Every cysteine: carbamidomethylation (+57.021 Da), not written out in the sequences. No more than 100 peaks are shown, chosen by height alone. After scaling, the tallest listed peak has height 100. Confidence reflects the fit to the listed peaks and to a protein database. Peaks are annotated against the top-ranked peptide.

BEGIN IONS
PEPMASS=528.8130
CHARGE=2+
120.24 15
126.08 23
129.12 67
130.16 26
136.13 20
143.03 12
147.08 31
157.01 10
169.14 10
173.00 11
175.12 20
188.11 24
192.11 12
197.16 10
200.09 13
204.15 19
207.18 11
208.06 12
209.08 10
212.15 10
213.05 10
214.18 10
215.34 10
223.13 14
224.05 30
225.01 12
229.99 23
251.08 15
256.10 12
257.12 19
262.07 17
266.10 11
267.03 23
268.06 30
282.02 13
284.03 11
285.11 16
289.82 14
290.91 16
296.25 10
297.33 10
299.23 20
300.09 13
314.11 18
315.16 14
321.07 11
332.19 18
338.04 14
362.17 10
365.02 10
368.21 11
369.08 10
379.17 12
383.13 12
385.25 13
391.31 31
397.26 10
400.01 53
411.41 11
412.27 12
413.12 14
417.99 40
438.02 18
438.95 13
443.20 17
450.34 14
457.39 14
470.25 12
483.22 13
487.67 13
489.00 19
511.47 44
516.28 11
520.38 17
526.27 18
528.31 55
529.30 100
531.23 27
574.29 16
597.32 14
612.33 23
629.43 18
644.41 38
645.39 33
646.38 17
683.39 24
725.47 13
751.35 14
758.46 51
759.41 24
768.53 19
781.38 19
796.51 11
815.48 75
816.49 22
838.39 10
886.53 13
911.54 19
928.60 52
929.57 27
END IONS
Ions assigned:
y1	175.12
b2	299.23
b3	412.27
b4	526.27
y4	531.23
y5	645.39
y5 iso1	646.38
y6	758.46
y6 iso1	759.41
y7-17	911.54
y7	928.60
y7 iso1	929.57
Top hit: QK(ac)LNLKDR
Match confidence: toss-up
Other candidates: (ac)-QKLNLKDR, long shot
Localization is not certain.
Precursor neutral mass: 1055.611 Da

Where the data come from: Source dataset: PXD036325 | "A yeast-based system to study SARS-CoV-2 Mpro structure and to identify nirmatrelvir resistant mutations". Species listed for the study: Saccharomyces cerevisiae and Caenorhabditis elegans. Source instrument: Orbitrap Fusion Lumos. Fragment masses are of low resolution, good to about 0.5 m/z.